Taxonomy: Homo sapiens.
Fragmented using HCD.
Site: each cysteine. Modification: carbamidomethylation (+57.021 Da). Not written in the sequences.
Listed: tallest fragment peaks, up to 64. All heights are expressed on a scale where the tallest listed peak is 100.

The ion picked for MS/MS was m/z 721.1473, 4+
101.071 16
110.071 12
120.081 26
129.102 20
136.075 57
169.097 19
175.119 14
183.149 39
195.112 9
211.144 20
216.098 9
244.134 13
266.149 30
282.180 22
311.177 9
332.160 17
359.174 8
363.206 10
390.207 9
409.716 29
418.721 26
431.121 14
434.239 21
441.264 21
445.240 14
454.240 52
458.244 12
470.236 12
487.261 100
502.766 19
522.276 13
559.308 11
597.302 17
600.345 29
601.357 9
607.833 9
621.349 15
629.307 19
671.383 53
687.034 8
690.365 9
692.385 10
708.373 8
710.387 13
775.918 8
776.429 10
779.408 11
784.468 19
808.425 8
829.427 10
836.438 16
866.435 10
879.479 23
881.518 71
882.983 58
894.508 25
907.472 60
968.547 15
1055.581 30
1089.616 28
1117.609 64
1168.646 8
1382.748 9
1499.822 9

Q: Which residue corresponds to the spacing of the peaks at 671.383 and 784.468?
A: It works out to 113.085, which fits leucine or isoleucine (L/I) (residue mass 113.084).

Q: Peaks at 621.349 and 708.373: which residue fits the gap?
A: That is a gap of 87.024, so it matches serine (S) (residue mass 87.032).

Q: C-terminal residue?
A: R, arginine.

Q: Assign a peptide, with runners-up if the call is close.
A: {"RHVEVSQAPLPPAPAYLSSPLALPSQR": "99%"}

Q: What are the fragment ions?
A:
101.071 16 imm. Q
110.071 12 imm. H
120.081 26 ?
129.102 20 ?
136.075 57 imm. Y
169.097 19 internal AP
175.119 14 y1
183.149 39 internal PL-CO
195.112 9 internal PP
211.144 20 internal PL
216.098 9 internal SQ
244.134 13 y4(2+)
266.149 30 internal PPA
282.180 22 internal APL
311.177 9 b5(2+)
332.160 17 internal PAY
359.174 8 ?
363.206 10 ?
390.207 9 y3
409.716 29 b7-H2O(2+)
418.721 26 b7(2+)
431.121 14 ?
434.239 21 internal PPAPA
441.264 21 y8(2+)
445.240 14 internal PAYL
454.240 52 b8(2+)
458.244 12 ?
470.236 12 y4-NH3
487.261 100 y4
502.766 19 b9(2+)
522.276 13 b4
559.308 11 b10(2+)
597.302 17 internal PPAPAY
600.345 29 y5
601.357 9 ?
607.833 9 b11(2+)
621.349 15 b5
629.307 19 ?
671.383 53 y6
687.034 8 ?
690.365 9 b6-H2O
692.385 10 ?
708.373 8 b6
710.387 13 ?
775.918 8 b15(2+)
776.429 10 ?
779.408 11 ?
784.468 19 y7
808.425 8 ?
829.427 10 ?
836.438 16 b7
866.435 10 ?
879.479 23 a8
881.518 71 y8
882.983 58 y17(2+)
894.508 25 ?
907.472 60 b8
968.547 15 y9
1055.581 30 y10
1089.616 28 a10
1117.609 64 b10
1168.646 8 ?
1382.748 9 b13
1499.822 9 y14